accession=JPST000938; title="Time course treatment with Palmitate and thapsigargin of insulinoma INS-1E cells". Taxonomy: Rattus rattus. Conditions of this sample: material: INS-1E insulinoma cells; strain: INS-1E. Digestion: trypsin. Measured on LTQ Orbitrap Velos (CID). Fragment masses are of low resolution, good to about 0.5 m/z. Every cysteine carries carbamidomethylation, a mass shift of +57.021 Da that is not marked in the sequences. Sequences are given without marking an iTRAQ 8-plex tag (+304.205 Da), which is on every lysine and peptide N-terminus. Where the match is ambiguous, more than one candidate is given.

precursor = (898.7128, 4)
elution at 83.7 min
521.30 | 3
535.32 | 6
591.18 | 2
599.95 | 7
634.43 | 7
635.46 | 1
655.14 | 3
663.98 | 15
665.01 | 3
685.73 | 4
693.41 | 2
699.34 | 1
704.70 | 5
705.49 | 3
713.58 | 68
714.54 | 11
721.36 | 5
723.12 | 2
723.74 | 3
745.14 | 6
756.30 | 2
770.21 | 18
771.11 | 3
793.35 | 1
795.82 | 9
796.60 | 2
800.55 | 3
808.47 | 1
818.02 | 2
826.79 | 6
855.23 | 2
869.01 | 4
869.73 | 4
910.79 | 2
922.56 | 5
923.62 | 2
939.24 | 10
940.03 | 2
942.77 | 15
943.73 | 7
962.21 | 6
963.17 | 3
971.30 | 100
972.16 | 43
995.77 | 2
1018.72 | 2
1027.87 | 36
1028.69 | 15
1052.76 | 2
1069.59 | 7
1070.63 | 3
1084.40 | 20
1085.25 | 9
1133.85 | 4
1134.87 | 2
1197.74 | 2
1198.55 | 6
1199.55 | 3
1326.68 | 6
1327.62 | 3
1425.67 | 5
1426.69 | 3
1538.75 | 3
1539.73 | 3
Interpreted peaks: 521.30 -> b2, 634.43 -> b3, 635.46 -> b3 M+1, 663.98 -> b9++, 713.58 -> b10++, 721.36 -> b4, 745.14 -> y12++, 770.21 -> b11++, 795.82 -> y13++, 800.55 -> y6, 808.47 -> b5, 869.01 -> y14++, 922.56 -> b6, 923.62 -> b6 M+1, 942.77 -> y15++, 971.30 -> y16++, 1027.87 -> y17++, 1069.59 -> b7, 1070.63 -> b7 M+1, 1084.40 -> y18++, 1133.85 -> y19++, 1197.74 -> y20++, 1198.55 -> b8, 1199.55 -> b8 M+1, 1326.68 -> b9, 1327.62 -> b9 M+1, 1425.67 -> b10, 1426.69 -> b10 M+1, 1538.75 -> b11, 1539.73 -> b11 M+1
Best hit: SELSSNFEQVILGM(ox)M(ox)TPTVLYDVQELRR (prob. 0.99)
Molecular formula: C149[13C]7H255N40[15N]O51S2
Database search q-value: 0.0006
Protein match: Annexin A4 (Anxa4, P55260)
Residues: 70-97
Measured neutral mass: 3590.822 Da
Residues whose order the peaks leave open: S1-E2, P17-D22, V23-R28